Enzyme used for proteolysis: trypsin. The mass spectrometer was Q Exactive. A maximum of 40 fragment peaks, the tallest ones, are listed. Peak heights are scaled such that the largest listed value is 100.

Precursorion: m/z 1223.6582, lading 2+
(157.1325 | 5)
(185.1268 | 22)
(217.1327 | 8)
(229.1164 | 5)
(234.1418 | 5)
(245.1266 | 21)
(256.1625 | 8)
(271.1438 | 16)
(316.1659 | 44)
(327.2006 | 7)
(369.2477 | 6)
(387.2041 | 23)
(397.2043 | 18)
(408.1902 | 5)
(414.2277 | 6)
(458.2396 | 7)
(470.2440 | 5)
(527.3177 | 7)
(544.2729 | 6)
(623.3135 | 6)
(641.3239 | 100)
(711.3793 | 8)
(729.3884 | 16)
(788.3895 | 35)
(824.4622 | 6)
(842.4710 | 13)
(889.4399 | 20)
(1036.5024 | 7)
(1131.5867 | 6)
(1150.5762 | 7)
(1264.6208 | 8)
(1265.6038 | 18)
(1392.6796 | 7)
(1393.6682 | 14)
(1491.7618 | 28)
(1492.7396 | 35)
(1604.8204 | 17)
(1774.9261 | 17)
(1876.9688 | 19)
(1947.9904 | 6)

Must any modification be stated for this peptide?
No, none.

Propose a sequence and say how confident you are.
IAMLAATGLIVQDLFTFPFYSK, very high

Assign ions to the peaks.
- 234.1418: y2
- 397.2043: y3
- 544.2729: y4
- 641.3239: y5
- 788.3895: y6
- 889.4399: y7
- 1036.5024: y8
- 1264.6208: y10
- 1392.6796: y11
- 1604.8204: y13
- 1774.9261: y15
- 1131.5867: y20(2+)
- 185.1268: b2
- 316.1659: b3
- 729.3884: b8
- 842.4710: b9
- 623.3135: y5-H2O
- 711.3793: b8-H2O
- 824.4622: b9-H2O
- 157.1325: a2
- 217.1327: FP-CO internal
- 229.1164: DL internal
- 245.1266: FP internal
- 256.1625: LAA internal
- 387.2041: AMLA internal
- 408.1902: PFY internal